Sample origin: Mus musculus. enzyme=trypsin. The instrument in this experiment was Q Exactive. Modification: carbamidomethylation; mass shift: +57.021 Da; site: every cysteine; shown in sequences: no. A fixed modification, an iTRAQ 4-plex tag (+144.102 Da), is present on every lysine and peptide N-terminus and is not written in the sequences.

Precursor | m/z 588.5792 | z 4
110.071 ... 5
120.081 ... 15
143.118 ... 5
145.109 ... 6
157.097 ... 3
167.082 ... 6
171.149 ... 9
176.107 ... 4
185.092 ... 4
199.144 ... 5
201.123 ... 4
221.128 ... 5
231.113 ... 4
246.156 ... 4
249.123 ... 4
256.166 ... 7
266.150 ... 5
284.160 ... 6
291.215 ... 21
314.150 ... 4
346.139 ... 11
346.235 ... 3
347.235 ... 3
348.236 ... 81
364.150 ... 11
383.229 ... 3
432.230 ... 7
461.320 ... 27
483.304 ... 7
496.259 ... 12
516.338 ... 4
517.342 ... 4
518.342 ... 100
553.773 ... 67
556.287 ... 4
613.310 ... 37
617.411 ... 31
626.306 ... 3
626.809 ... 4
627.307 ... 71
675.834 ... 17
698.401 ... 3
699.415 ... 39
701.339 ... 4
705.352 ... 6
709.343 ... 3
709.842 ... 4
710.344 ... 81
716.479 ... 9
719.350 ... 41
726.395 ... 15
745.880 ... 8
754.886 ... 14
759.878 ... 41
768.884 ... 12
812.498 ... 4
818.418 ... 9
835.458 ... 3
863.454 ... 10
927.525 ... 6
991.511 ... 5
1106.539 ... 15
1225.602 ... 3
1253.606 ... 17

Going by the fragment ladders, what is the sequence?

The precursor has m/z 588.5792 and charge 4+, which gives a neutral mass of 2350.288 Da.

With water plus a proton (19.018) as the starting point, the y ladder from the C-terminus reads:
y1 291.215: +272.197 = K(+144.10)
y2 348.236: +57.021 = G
y3 461.320: +113.084 = L/I
y4 518.342: +57.022 = G
y5 617.411: +99.069 = V
y6 716.479: +99.068 = V
From the last y ion to the intact peptide (MH+): 1634.82 = an unassigned stretch

The b-ion series, read from the N-terminus, with a start of 1.007 (one proton):
b1 246.156: +245.149 = T with the terminal +144.10
b3 556.287: +310.131 = a mass that would fit F + Y
b4 613.310: +57.023 = G
b5 726.395: +113.085 = L/I
b6 863.454: +137.059 = H
b7 991.511: +128.057 = Q
b8 1106.539: +115.028 = D
b9 1253.606: +147.067 = F

Across the two ladders, b 1253.606 to the complement of y 716.479: 382.22 = an unassigned stretch

Putting the steps together: T<310.131>GLHQDF<382.22>VVGLGK. This is not a full sequence. Any L could be I.

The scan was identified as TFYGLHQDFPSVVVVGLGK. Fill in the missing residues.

310.131: FY, 310.132 by calculation
382.22: PSVV, 382.222 by calculation
The whole peptide comes to 2350.293 Da, against 2350.288 measured.

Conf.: 99%
Fragment ions:
Imm-H: 110.07
Imm-F: 120.08
cleaved tag: 145.11
int(VG): 157.10
int(PS-H2O): 167.08
int(VV-CO): 171.15
int(PS): 185.09
int(VV): 199.14
b1: 246.16
int(VVG): 256.17
int(PSV-H2O): 266.15
int(PSV): 284.16
y1: 291.22
y2: 348.24
int(PSVV): 383.23
b6++: 432.23
y3: 461.32
b7++: 496.26
y4: 518.34
b8++: 553.77
b3: 556.29
b4: 613.31
y5: 617.41
b9++: 627.31
b10++: 675.83
a5: 698.40
b11-H2O++: 710.34
y6: 716.48
b11++: 719.35
b5: 726.40
b12-H2O++: 759.88
b12++: 768.88
b13++: 818.42
a6: 835.46
b6: 863.45
b7: 991.51
b8: 1106.54
b9: 1253.61